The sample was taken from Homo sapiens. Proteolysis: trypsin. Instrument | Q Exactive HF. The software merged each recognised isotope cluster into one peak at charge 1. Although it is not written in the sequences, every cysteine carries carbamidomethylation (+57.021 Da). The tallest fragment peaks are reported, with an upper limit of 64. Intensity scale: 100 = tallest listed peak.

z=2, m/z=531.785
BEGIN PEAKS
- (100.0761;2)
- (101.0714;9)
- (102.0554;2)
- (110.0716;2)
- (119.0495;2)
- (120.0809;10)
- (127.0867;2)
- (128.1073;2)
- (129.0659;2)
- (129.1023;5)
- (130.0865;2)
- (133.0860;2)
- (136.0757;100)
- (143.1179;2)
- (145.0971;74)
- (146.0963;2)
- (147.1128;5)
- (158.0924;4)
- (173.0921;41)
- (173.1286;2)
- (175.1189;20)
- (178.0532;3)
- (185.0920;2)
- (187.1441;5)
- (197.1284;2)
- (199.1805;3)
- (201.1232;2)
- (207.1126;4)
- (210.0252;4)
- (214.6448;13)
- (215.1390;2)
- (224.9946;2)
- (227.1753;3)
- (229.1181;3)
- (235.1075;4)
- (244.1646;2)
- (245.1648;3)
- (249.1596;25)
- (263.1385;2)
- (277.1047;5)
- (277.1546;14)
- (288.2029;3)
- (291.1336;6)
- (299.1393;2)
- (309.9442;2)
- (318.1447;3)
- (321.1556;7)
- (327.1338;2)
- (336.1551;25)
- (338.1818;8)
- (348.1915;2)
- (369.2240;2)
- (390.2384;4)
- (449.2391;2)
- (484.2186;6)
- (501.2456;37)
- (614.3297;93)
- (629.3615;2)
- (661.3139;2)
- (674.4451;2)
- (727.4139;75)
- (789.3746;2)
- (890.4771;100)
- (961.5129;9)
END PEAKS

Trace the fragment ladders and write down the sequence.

With a charge of 2+, the precursor at m/z 531.785 amounts to 1061.555 Da as a neutral molecule.

y series, reading in from the C-terminus, initial value water plus a proton (19.018):
y1 175.1189: +156.1011 = R
y2 338.1818: +163.0629 = Y
y3 501.2456: +163.0638 = Y
y4 614.3297: +113.0841 = L/I
y5 727.4139: +113.0842 = L/I
y6 890.4771: +163.0632 = Y
y7 961.5129: +71.0358 = A
Last y -> MH+ (whole peptide): 101.05 = T

b-ion series, N-terminus onward, starting at 1.007 (a proton):
b2 173.0921: +172.0848 = a mass that would fit A + T
b3 336.1551: +163.0630 = Y
b4 449.2391: +113.0840 = L/I

TAYLLYYR matches; calculated mass 1061.555 Da. These steps cannot tell L from I.

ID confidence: 0.99
Assigned peaks: 890.4771 is y6 | 136.0757 is Y immonium | 614.3297 is y4 | 727.4139 is y5 | 145.0971 is a2 | 173.0921 is b2 | 501.2456 is y3 | 336.1551 is b3 | 249.1596 is int YL-CO | 175.1189 is y1 | 277.1546 is int YL | 961.5129 is y7 | 338.1818 is y2 | 321.1556 is y2-NH3 | 484.2186 is y3-NH3 | 390.2384 is int YLL | 207.1126 is int AY-CO | 235.1075 is int AY | 158.0924 is y1-NH3 | 318.1447 is b3-H2O | 227.1753 is int LL | 199.1805 is int LL-CO | 449.2391 is b4 | 299.1393 is int YY-CO | 348.1915 is int AYL | 327.1338 is int YY